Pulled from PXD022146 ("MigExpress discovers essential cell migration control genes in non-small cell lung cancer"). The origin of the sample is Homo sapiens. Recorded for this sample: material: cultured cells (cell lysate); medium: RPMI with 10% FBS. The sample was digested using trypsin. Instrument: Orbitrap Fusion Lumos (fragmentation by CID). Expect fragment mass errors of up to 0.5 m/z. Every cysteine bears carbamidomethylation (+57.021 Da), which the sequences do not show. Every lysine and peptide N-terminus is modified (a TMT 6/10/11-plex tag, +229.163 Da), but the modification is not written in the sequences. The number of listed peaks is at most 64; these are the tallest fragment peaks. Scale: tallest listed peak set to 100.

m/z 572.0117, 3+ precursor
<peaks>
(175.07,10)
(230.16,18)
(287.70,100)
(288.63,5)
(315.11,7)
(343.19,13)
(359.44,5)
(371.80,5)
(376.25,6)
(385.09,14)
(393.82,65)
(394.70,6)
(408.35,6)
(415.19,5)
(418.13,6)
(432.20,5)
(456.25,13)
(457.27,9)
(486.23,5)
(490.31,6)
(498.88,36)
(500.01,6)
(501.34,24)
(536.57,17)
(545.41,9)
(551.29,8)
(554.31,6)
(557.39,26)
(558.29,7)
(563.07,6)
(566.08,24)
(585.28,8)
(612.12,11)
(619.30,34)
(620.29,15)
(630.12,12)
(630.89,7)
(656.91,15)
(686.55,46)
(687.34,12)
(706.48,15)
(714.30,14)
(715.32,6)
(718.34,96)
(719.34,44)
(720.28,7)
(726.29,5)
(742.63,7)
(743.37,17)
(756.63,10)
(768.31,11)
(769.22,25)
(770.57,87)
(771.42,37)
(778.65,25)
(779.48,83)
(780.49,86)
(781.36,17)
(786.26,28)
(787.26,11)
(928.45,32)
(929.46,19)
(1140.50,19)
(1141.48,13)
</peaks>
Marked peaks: 175.07 y1 +R, 432.20 y3 +TR, 287.70 y5 2+ +AA, 786.26 y7 +PD, 393.82 y7 2+, 498.88 y9 2+ +PL, 630.12 y11 2+ +YV, 686.55 y12 2+ +I, 343.19 b1 +I, 456.25 b2 +I, 619.30 b3 +Y, 718.34 b4 +V, 928.45 b6 +PL, 1140.50 b8 +PD, 770.57 b12 2+, 415.19 y3-NH3, 486.23 y4-NH3, 768.31 y7-H2O, 769.22 y7-NH3, 315.11 a1, 385.09 y7-NH3 2+ or y7-H2O 2+, 566.08 prec-H2O 3+, 620.29 b3 iso1, 719.34 b4 iso1, 787.26 y7 iso1, 929.46 b6 iso1, 1141.48 b8 iso1
First choice: IIYVPLPDAATRR
Match confidence: 0.99
Other possibilities: none
Monoisotopic mass: 1713.0140 Da
Precursor error: -0.4 ppm
Matched intensity: 58%
Bonds covered: 8 of 12
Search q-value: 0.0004
Organism: Homo sapiens
Observed mass: 1713.013 Da
Order not fixed by the main ion series: P5-L6, P7-D8, T11-R12